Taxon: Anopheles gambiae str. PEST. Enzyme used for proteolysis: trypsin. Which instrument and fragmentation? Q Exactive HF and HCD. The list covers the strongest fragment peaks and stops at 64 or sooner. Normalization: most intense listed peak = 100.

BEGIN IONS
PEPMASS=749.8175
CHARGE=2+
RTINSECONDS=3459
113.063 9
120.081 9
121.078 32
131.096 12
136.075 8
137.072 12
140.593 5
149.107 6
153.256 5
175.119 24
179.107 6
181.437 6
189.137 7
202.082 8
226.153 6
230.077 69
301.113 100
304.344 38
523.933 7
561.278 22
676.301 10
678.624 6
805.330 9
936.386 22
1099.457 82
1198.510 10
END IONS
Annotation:
| m/z | ion |
|---|---|
| 136.075 | imm Y |
| 175.119 | y1+ |
| 202.082 | a2+ |
| 230.077 | b2+ |
| 301.113 | b3+ |
| 561.278 | y4+ |
| 676.301 | y5+ |
| 805.330 | b7-H2O+ |
| 936.386 | y7+ |
| 1099.457 | y8+ |
| 1198.510 | y9+ |
Proposed peptide: NDAVYMEDEAWR, 0.99
Chemical formula: C64H91N17O23S
Share of listed intensity explained: 69%
Bond coverage: 7 of 11